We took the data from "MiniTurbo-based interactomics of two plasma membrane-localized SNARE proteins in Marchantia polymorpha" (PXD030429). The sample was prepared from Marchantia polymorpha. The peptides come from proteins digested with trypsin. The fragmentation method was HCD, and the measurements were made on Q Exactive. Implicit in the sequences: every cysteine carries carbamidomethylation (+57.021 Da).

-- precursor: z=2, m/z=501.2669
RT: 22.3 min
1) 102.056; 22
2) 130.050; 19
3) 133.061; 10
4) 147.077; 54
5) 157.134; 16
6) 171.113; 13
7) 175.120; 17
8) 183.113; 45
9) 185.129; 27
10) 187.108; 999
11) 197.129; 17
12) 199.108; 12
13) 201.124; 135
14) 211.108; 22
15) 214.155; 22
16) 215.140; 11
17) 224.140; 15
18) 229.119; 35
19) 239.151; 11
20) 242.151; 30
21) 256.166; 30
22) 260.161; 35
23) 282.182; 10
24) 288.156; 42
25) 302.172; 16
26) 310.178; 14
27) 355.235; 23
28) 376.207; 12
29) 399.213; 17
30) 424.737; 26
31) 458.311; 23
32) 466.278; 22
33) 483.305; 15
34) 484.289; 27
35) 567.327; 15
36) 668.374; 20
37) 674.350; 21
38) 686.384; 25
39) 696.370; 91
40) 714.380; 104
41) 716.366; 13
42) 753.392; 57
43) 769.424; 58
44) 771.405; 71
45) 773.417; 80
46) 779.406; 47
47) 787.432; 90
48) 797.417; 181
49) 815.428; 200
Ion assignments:
y2	187.11
y3	288.16
y6	674.35
y7	773.42
b2	229.12
b4	484.29
b6	714.38
b7	815.43
b2-18	211.11
b3-18	310.18
b4-18	466.28
b5-18	567.33
b6-18	696.37
b7-18	797.42
b7-18^2+	399.21
a1	102.06
a2	201.12
a6	686.38
a7	787.43
TP-28 internal	171.11
TP internal	199.11
Putative IDs:
#1 EVVRTETPA	secure
Modifications: none | Elemental formula: C42H72N12O16 | Explained intensity: 74% | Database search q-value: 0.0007 | Measured neutral mass: 1000.519 Da